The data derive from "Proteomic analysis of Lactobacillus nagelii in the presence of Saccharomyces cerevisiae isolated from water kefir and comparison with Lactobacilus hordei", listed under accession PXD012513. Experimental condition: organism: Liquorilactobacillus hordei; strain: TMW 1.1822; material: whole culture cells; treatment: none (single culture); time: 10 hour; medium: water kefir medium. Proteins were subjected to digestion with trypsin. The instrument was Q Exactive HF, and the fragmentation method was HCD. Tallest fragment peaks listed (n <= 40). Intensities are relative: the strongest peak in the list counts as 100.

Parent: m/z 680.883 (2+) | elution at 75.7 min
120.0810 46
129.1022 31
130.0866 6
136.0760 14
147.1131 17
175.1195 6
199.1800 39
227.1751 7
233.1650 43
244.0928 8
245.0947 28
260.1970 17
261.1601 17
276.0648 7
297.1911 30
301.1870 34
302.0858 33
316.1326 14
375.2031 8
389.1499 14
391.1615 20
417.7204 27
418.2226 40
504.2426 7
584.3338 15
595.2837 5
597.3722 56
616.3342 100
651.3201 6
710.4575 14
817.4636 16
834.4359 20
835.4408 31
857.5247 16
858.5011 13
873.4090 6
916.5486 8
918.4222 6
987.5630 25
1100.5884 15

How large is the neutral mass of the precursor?
(m/z − 1.00728) × 2 = 1359.751 Da.

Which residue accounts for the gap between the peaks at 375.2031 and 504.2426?
Spacing 129.0395 -> glutamate (E), residue mass 129.0426.

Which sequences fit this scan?
FLNEFLPAKPGK (near certain)

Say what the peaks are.
120.0810 = imm(F) | 129.1022 = y1-H2O | 130.0866 = y1-NH3 | 147.1131 = y1 | 233.1650 = a2 | 261.1601 = b2 | 297.1911 = PAK internal | 301.1870 = y3 | 375.2031 = b3 | 391.1615 = NEF internal | 504.2426 = b4 | 597.3722 = y6 | 651.3201 = b5 | 710.4575 = y7 | 857.5247 = y8

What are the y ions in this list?
y1, y3, y6, y7 and y8.

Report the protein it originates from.
tRNA-specific 2-thiouridylase MnmA (mnmA, A0A3Q8CXR4, Liquorilactobacillus hordei), residues 210 to 221.

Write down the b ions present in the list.
b2, b3, b4 and b5.

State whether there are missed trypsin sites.
None.